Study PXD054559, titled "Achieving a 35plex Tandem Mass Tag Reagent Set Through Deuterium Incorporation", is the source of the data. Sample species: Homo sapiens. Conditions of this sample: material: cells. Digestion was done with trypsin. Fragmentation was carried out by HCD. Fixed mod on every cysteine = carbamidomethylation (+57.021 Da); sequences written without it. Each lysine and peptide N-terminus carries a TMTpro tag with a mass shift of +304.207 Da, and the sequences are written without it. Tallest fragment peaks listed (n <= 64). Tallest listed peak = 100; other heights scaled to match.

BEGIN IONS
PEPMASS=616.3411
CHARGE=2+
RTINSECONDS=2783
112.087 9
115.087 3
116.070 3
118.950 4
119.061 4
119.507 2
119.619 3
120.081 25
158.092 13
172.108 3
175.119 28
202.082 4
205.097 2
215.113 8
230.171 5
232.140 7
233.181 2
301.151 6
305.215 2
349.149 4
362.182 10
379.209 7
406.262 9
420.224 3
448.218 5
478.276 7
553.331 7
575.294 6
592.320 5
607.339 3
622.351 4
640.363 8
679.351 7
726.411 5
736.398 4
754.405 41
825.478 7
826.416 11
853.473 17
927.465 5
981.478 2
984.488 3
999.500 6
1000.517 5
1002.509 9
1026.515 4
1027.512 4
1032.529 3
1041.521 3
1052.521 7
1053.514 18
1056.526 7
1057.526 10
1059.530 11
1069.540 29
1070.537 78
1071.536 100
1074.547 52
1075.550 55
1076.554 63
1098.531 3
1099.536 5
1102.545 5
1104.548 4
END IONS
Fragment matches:
- imm. R-NH3, 112.087
- imm. F, 120.081
- y1-NH3, 158.092
- y1, 175.119
- y2-NH3, 215.113
- y2, 232.140
- int SNV, 301.151
- whole tag, 305.215
- int FSN, 349.149
- y3-NH3, 362.182
- y3, 379.209
- b1, 406.262
- int FSNV, 448.218
- y4, 478.276
- b2, 553.331
- y5-NH3, 575.294
- y5, 592.320
- p-H2O++, 607.339
- b3-H2O, 622.351
- b3, 640.363
- y6, 679.351
- a4, 726.411
- b4-H2O, 736.398
- b4, 754.405
- a5, 825.478
- y7, 826.416
- b5, 853.473
Sequence: TFSNVFGR 99%
Theoretical neutral mass: 1230.6682 Da
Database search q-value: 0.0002
Protein: Lysine-specific demethylase 3B (KDM3B, Q7LBC6)
Protein positions: 764-771
Organism: Homo sapiens
Stretches of unproven order: none